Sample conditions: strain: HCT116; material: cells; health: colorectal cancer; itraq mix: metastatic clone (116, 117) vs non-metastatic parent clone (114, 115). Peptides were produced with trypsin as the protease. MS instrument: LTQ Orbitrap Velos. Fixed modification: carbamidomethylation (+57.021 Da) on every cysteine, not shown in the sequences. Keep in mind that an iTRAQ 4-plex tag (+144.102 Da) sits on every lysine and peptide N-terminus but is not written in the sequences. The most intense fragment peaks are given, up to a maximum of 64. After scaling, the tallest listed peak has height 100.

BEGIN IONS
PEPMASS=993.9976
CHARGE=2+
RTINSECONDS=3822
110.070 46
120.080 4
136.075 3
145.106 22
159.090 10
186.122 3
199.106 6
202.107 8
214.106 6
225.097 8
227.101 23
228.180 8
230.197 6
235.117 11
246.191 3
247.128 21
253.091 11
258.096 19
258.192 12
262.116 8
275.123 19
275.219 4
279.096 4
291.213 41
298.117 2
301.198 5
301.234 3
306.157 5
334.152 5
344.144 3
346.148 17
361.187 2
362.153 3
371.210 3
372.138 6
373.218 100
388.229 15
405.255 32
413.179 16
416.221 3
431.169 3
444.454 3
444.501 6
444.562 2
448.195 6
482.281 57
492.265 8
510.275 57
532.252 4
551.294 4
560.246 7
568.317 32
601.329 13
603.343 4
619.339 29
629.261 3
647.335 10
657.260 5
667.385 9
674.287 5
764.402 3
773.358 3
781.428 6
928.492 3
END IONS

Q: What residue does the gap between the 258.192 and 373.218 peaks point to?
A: The step is 115.026; aspartate (D) has residue mass 115.027 and matches it.

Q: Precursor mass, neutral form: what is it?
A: A neutral mass of 1985.981 Da follows from (m/z − 1.00728) × 2.

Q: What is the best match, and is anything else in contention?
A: LDHHPEWFNVYNK
ID confidence: 0.99

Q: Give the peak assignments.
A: imm H = 110.070 | imm F = 120.080 | imm Y = 136.075 | intact tag = 145.106 | imm W = 159.090 | internal PE-28 = 199.106 | internal DH-28 = 225.097 | internal PE = 227.101 | a1 = 230.197 | internal HP = 235.117 | internal HH-28 = 247.128 | internal DH = 253.091 | b1 = 258.192 | internal FN = 262.116 | internal HH = 275.123 | y1 = 291.213 | internal WF-28 = 306.157 | internal WF = 334.152 | internal FNV = 361.187 | b2 = 373.218 | y2-17 = 388.229 | y2 = 405.255 | internal PEW = 413.179 | internal WFN = 448.195 | a3 = 482.281 | b3-18 = 492.265 | b3 = 510.275 | y3-17 = 551.294 | internal PEWF = 560.246 | y3 = 568.317 | a4 = 619.339 | b4 = 647.335 | y4 = 667.385 | internal PEWFN = 674.287 | y5-17 = 764.402 | internal PEWFNV = 773.358 | y5 = 781.428 | y6 = 928.492

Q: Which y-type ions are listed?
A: y1, y2, y3, y4, y5 and y6.

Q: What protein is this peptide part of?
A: Pterin-4-alpha-carbinolamine dehydratase (PCBD1, P61457), residues 60 to 72.

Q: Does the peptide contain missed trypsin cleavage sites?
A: None.

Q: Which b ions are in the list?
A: b1, b2, b3 and b4.